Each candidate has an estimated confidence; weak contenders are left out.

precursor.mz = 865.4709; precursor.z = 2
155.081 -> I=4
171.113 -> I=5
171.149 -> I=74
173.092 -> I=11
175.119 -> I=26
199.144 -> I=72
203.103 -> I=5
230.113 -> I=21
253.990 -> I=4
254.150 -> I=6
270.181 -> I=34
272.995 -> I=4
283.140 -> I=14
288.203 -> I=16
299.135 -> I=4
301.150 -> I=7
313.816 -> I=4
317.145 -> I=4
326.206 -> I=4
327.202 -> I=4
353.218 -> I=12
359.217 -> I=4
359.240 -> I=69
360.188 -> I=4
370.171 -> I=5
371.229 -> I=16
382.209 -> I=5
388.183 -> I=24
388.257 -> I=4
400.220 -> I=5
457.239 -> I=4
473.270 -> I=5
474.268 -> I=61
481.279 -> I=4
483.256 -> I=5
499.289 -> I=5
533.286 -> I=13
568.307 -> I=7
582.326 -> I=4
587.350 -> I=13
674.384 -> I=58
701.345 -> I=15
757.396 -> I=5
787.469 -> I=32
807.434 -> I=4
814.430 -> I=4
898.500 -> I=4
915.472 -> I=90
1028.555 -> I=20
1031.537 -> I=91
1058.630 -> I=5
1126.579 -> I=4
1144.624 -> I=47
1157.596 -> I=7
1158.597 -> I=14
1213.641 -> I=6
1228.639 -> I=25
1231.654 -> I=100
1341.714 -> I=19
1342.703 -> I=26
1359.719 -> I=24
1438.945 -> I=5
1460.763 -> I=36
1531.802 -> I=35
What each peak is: {"y_11": 1231.654, "y_9": 1031.537, "a_2": 171.149, "b_2": 199.144, "y_3": 359.240, "y_4": 474.268, "y_6": 674.384, "y_10": 1144.624, "y_13": 1460.763, "y_14": 1531.802, "b_3": 270.181, "y_7": 787.469, "y_1": 175.119, "y_12": 1359.719, "internal ATQS": 388.183, "internal TQ": 230.113, "y_12-H2O": 1341.714, "b_4": 371.229, "y_2": 288.203, "internal ATQ-H2O": 283.140, "y_5": 587.350, "b_4-H2O": 353.218, "internal AT": 173.092, "internal ATQ": 301.150, "b_6-H2O": 568.307, "y_11-H2O": 1213.641, "internal VATQ": 400.220, "y_14-H2O++": 757.396, "internal VA": 171.113, "b_5": 499.289, "b_8": 814.430, "internal TQS": 317.145, "internal AT-H2O": 155.081, "b_5-H2O": 481.279, "y_8-H2O": 898.500, "internal TQS-H2O": 299.135, "y_4-NH3": 457.239}
Possible identities:
- VVATQSLDELSIN[Deamidated]AIR, 99%
Modified residues: deamidation on N13
Chemical formula: C74H128N20O27
Calculated mass: 1728.9258 Da
Bond coverage: 14 of 15
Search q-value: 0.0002
Protein's organism: Synechocystis sp.

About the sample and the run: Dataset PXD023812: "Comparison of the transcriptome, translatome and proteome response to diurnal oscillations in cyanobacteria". The sample analysed here came from Synechocystis sp. PCC 6803 substr. GT-I. Experimental condition: strain: PCC 6803 substrain GT-I; material: cells; medium: BG-11; setting: turbidostat photobioreactor, artificial day-night light regime, 7% CO2. Enzyme: trypsin. Instrument: Q Exactive HF, HCD.